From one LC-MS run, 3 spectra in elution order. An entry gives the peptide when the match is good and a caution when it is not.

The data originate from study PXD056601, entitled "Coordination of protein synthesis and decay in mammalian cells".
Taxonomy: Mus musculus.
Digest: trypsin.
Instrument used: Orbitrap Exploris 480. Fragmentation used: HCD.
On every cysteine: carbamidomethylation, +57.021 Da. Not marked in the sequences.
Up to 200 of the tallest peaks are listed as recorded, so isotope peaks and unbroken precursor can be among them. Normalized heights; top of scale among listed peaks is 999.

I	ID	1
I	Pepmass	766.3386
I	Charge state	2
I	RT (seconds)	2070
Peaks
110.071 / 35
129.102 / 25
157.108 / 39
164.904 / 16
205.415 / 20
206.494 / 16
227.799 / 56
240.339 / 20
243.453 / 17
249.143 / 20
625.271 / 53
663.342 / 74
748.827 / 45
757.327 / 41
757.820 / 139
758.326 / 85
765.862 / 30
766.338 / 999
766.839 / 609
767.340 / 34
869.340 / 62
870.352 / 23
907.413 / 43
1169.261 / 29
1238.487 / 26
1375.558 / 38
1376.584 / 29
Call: RHESDEDSLGSSGR (60%)
Peaks accounted for:
* 663.34 = y7
* 907.41 = y9
* 625.27 = b5
* 869.34 = b7
* 157.11 = y1-H2O
* 766.34 = p(2+)
* 110.07 = Imm-H
* 766.84 = p(2+) iso1
* 767.34 = p(2+) iso2
* 870.35 = b7 iso1

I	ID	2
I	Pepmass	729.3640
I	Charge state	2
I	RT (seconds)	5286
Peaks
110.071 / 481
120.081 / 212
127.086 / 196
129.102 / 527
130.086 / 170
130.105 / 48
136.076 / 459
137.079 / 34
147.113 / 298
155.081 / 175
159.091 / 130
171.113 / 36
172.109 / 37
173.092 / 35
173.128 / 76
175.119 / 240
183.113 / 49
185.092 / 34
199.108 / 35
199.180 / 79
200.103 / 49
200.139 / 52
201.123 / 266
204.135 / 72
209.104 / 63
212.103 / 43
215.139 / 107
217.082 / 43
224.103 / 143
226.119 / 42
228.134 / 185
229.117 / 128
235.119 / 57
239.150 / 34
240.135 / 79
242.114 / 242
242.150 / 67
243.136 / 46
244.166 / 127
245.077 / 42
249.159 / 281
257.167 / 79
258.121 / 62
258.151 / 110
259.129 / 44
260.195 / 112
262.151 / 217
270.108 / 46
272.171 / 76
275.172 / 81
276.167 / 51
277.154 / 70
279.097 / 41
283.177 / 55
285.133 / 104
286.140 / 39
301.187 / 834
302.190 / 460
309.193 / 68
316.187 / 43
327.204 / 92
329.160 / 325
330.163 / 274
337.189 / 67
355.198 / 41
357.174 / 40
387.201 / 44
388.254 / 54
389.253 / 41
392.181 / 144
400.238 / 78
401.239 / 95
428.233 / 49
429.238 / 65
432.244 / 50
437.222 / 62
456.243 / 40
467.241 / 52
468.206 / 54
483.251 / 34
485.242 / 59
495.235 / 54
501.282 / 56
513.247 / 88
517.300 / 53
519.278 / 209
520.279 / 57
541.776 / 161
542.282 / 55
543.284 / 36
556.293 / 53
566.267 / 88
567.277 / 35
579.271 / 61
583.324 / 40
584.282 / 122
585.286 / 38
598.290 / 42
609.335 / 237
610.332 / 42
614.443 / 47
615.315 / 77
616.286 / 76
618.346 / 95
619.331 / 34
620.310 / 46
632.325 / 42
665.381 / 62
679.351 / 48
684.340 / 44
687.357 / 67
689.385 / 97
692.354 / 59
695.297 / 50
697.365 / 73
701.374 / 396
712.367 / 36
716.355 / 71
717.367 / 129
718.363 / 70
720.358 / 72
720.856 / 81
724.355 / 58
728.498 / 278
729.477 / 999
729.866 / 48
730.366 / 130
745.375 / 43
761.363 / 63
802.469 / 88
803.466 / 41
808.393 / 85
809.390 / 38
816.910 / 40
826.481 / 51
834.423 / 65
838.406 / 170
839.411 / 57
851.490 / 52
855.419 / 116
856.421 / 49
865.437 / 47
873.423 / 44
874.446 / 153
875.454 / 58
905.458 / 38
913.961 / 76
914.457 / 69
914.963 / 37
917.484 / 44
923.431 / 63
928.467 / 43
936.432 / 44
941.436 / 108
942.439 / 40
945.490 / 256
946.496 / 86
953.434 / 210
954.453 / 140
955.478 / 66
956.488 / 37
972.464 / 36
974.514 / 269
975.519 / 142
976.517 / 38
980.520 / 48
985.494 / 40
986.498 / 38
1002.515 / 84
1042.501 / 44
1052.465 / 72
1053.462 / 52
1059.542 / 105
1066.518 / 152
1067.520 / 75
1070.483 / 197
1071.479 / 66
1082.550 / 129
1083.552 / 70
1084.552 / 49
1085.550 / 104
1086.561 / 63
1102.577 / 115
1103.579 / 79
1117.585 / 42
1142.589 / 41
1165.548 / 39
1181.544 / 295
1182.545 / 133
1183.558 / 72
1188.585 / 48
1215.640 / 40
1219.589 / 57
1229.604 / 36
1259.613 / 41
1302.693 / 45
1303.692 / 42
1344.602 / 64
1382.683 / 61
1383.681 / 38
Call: EVFHALEDELQK (99%)
Peaks accounted for:
* 147.11 = y1
* 275.17 = y2
* 388.25 = y3
* 517.30 = y4
* 632.33 = y5
* 761.36 = y6
* 874.45 = y7
* 945.49 = y8
* 1082.55 = y9
* 541.78 = y9(2+)
* 1229.60 = y10
* 615.32 = y10(2+)
* 229.12 = b2
* 513.25 = b4
* 584.28 = b5
* 697.37 = b6
* 941.44 = b8
* 1070.48 = b9
* 129.10 = y1-H2O
* 130.09 = y1-NH3
* 928.47 = y8-NH3
* 495.24 = b4-H2O
* 566.27 = b5-H2O
* 679.35 = b6-H2O
* 808.39 = b7-H2O
* 923.43 = b8-H2O
* 1052.47 = b9-H2O
* 1165.55 = b10-H2O
* 201.12 = a2
* 720.36 = p-H2O(2+)
* 720.86 = p-NH3(2+)
* 110.07 = Imm-H
* 120.08 = Imm-F
* 130.11 = y1-H2O iso1
* 542.28 = y9(2+) iso1
* 585.29 = b5 iso1
* 809.39 = b7-H2O iso1
* 875.45 = y7 iso1
* 942.44 = b8 iso1
* 946.50 = y8 iso1
* 1053.46 = b9-H2O iso1
* 1071.48 = b9 iso1
* 1083.55 = y9 iso1
* 1084.55 = y9 iso2
Apparently also in the isolation window: GPSLQGDLAVSGDIK/2 at m/z 728.88, with b2 155.08, b3 242.11, y2 260.20, b4 355.20, y4 432.24, y5 519.28, y6 618.35, y7 689.39, y8 802.47, y10 974.51, y11 1102.58, y13 1302.69

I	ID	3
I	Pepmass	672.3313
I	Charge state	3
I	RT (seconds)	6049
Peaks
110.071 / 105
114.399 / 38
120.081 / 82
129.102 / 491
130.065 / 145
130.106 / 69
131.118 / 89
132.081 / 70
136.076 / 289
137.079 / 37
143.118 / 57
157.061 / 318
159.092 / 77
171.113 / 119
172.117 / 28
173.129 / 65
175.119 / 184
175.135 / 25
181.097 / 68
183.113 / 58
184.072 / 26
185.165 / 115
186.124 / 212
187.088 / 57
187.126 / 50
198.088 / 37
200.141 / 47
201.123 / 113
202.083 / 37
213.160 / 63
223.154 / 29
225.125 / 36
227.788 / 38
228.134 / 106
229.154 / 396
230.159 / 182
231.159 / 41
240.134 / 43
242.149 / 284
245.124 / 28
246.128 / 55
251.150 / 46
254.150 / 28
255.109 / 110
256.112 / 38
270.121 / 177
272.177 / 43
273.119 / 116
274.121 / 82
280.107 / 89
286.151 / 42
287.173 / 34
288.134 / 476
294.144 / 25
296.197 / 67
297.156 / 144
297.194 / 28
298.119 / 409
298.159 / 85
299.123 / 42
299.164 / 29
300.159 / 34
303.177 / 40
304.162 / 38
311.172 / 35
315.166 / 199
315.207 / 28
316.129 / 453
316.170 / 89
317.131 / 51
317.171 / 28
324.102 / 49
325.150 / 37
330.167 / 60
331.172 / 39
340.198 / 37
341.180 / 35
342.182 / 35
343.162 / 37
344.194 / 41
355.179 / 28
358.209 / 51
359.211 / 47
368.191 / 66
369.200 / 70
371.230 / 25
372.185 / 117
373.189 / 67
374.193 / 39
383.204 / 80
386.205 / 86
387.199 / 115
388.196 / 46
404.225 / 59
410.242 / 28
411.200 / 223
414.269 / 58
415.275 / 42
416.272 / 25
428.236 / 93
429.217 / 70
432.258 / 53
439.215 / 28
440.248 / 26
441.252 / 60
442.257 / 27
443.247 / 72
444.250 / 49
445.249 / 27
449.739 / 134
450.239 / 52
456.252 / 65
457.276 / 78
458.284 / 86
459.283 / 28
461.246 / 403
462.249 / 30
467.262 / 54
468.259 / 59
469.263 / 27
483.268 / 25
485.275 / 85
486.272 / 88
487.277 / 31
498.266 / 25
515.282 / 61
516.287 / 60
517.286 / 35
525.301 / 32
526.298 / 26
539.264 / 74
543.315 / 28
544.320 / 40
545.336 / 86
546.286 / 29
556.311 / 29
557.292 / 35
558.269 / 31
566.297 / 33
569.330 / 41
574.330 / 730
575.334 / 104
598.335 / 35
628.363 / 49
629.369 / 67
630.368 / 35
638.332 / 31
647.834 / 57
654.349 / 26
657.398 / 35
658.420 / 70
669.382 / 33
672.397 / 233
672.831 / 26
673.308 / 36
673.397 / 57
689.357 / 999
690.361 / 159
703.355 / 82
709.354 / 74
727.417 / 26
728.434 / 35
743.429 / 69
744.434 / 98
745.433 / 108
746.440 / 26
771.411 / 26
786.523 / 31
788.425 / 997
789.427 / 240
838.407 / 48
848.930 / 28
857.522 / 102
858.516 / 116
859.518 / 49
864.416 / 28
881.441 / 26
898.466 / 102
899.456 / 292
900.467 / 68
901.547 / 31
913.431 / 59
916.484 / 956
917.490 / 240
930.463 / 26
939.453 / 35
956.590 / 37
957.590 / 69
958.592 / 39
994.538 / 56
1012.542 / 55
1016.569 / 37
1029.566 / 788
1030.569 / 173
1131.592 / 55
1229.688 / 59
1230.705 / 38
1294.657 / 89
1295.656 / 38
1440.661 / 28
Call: GVYCLQYDDDKIISGLR (90%)
Peaks accounted for:
* 175.12 = y1
* 432.26 = y4
* 545.34 = y5
* 658.42 = y6
* 786.52 = y7
* 901.55 = y8
* 1016.57 = y9
* 1131.59 = y10
* 566.30 = y10(2+)
* 1294.66 = y11
* 647.83 = y11(2+)
* 557.29 = y10-H2O(2+)
* 703.36 = y12-NH3(2+)
* 129.10 = a2
* 136.08 = Imm-Y
* 130.11 = a2 iso1
* 137.08 = Imm-Y iso1
* 1295.66 = y11 iso1
Apparently also in the isolation window: EWLQVDLGTQR/2 at m/z 672.85, with y2 303.18, b2 316.13, y3 404.23, y4 461.25, y5 574.33, y6 689.36, y7 788.43, y8 916.48, y9 1029.57